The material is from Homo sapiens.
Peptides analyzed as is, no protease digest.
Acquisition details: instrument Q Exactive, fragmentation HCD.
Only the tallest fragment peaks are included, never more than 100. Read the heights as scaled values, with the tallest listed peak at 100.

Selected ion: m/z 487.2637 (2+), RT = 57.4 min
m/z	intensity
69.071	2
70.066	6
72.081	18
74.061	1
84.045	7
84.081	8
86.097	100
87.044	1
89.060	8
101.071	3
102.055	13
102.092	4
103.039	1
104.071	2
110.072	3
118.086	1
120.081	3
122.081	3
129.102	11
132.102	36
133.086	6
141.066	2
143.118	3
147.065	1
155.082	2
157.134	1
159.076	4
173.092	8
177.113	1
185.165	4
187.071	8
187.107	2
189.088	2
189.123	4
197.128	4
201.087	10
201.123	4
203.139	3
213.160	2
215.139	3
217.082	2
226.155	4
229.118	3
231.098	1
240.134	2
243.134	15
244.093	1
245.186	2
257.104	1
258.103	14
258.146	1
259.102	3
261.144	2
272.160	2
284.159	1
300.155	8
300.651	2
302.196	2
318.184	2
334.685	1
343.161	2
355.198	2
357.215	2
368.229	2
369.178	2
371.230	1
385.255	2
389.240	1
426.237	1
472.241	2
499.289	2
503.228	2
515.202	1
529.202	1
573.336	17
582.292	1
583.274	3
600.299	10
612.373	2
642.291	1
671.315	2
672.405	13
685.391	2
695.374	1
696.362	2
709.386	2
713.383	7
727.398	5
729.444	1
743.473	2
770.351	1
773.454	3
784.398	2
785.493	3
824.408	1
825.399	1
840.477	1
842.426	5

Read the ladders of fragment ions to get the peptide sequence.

The precursor, m/z 487.2637 with charge state 2+, has neutral mass 972.513 Da.

b-ion ladder, read starting at the N-terminus, from a single proton (1.007):
b2 258.146: +257.139 = perhaps E + K, or R + T (order unknown)
b3 357.215: +99.069 = V
b4 472.241: +115.026 = D
b5 600.299: +128.058 = Q
b6 713.383: +113.084 = L/I
b7 842.426: +129.043 = E
From: last b ion; to: whole peptide (MH+ - H2O); difference: 113.08 = L/I

Sequence with mass gaps: [gap 257.139]VDQLEL. L is written for L/I.

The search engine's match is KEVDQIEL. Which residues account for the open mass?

The gap of 257.139 is KE, calculated 257.138.
The peptide's calculated mass is 972.513 Da.

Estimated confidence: 98%
Peak labels:
imm. V 72.08
imm. E-H2O 84.05
imm. K-NH3 84.08
imm. L/I 86.10
imm. Q 101.07
imm. E 102.06
y1 132.10
int(EV-CO) 201.12
int(EV) 229.12
b2-H2O 240.13
y2-H2O 243.13
int(DQ) 244.09
b2 258.15
y2 261.14
b5^2+ 300.65
int(VDQ) 343.16
b3 357.22
b4 472.24
b5-H2O 582.29
b5-NH3 583.27
b5 600.30
a6 685.39
b6-H2O 695.37
b6-NH3 696.36
b6 713.38
b7-H2O 824.41
b7-NH3 825.40
b7 842.43